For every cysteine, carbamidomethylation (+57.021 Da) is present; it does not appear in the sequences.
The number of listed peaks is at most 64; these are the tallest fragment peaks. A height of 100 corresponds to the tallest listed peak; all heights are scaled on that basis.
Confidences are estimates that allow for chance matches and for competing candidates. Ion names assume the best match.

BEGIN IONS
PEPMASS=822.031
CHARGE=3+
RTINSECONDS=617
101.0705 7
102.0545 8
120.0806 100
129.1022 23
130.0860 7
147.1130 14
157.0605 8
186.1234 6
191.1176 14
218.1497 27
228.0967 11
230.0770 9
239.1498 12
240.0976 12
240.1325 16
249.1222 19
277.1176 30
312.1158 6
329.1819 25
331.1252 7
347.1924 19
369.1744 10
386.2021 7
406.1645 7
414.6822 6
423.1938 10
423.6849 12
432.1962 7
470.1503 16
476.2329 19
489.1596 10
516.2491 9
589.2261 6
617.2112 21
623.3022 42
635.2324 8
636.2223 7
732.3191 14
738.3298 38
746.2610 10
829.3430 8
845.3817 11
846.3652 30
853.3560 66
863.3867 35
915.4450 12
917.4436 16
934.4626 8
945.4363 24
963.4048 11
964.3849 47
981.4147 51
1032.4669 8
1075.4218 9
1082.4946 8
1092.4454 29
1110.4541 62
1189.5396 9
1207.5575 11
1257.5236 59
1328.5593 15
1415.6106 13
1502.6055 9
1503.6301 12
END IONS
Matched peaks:
y1+ 147.11
y2+ 218.15
y3+ 347.19
y4+ 476.23
y5+ 623.30
y6+ 738.33
y7+ 853.36
y8+ 981.41
y9+ 1110.45
y10+ 1257.52
y11+ 1328.56
b3+ 386.20
b7+ 863.39
b7++ 432.20
b11+ 1207.56
y1-H2O+ 129.10
y1-NH3+ 130.09
y3-H2O+ 329.18
y8-H2O+ 963.40
y8-NH3+ 964.38
y9-H2O+ 1092.45
b2-H2O+ 239.15
b2-NH3+ 240.13
b2-H2O++ 120.08
b3-NH3+ 369.17
b4-NH3+ 516.25
b6-NH3+ 732.32
b7-H2O+ 845.38
b7-NH3+ 846.37
b7-H2O++ 423.19
b7-NH3++ 423.68
b8-NH3+ 945.44
b9-NH3+ 1032.47
b11-H2O+ 1189.54
a1+ 101.07
int DN 230.08
int FT 249.12
int EF 277.12
int TDN 331.13
imm E 102.05
ID: QKEFTDNVSSAFEQDDFEEAK
Posterior probability: 99%
Also possible: n/a
Modified residues: none | Monoisotopic mass: 2463.0714 Da | Cleavages seen: 13 of 20 | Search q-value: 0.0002 | Neutral mass: 2463.071 Da

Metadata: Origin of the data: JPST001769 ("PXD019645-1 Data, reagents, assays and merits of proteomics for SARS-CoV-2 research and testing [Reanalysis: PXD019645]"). Proteolysis was carried out with trypsin. Instrument of acquisition: Orbitrap Fusion Lumos.